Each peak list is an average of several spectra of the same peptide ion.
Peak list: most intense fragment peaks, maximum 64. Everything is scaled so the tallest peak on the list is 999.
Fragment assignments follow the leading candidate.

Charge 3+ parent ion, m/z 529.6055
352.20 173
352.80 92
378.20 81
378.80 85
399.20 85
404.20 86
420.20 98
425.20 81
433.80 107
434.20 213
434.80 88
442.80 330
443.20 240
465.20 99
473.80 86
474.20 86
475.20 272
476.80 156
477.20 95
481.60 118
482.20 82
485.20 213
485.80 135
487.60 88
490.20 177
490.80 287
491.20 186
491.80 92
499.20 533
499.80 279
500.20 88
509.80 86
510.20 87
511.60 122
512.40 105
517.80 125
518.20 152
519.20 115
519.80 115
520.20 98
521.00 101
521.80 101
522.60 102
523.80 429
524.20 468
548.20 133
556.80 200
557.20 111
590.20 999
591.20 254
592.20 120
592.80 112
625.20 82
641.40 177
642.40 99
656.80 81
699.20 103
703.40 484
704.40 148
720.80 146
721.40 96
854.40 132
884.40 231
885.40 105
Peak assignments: 352.20 y6²⁺, 378.20 b6²⁺, 399.20 b3, 404.20 y3, 442.80 b7²⁺, 473.80 y8²⁺, 475.20 y4, 499.20 b8²⁺, 523.80 precursor-H2O³⁺, 556.80 b9²⁺, 590.20 y5, 591.20 y5 13C, 641.40 b5, 656.80 b11²⁺, 703.40 y6, 704.40 y6 13C, 720.80 b12²⁺, 884.40 b7, 885.40 b7 13C
Match: IRELENELDAEQK (prob. 99%)
Modified residues: none; Molecular formula: C66H111N19O26; Explained intensity: 45%; Order not fixed by the main ion series: I1-E3, L4-E5

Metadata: The analysed material came from Danio rerio. Fragmentation was done with CID. Fragments were measured at unit resolution, so match them within 0.5 m/z.